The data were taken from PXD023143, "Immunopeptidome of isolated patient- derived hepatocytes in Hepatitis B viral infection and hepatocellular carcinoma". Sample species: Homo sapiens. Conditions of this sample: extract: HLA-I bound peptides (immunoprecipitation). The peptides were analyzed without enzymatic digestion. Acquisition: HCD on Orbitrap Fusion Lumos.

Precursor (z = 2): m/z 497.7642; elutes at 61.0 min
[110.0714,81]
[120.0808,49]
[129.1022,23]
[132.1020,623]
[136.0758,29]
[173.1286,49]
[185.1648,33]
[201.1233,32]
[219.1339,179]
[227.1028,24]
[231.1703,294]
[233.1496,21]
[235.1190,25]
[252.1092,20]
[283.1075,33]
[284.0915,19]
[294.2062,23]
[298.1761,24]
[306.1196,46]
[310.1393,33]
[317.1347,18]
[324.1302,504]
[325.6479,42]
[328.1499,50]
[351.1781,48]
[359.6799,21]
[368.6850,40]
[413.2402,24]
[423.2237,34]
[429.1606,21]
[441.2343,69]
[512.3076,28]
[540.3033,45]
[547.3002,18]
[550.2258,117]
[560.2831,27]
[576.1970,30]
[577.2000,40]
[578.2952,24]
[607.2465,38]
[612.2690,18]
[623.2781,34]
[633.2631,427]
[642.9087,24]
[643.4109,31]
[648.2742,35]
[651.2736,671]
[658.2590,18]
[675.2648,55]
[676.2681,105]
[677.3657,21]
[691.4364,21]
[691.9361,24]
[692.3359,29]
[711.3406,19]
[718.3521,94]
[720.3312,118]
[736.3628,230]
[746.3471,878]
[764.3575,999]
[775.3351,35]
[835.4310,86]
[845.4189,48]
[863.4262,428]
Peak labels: y1 at 132.1020 | y2 at 231.1703 | b3 at 324.1302 | b5 at 550.2258 | b6 at 651.2736 | b7 at 764.3575 | b8 at 863.4262 | b3-18 at 306.1196 | b6-18 at 633.2631 | b6-18^2+ at 317.1347 | b7-18 at 746.3471 | b8-18 at 845.4189 | a6 at 623.2781 | a7 at 736.3628 | a8 at 835.4310 | int PE at 227.1028 | int HP at 235.1190 | int PET-18 at 310.1393 | int PET at 328.1499 | int PETI at 441.2343 | int PETIV at 540.3033 | immonium H at 110.0714
Assignment: DAHPETIVL (almost certain, 99%)
PTMs: none; Molecular formula: C44H71N11O15; Calculated mass: 993.5131 Da; Error: +0.7 ppm; Matched intensity: 78%; Protein match: Inositol-tetrakisphosphate 1-kinase (ITPK1, Q13572); Organism: Homo sapiens; Neutral mass: 993.514 Da; Order taken from the database: D1-H3, P4-E5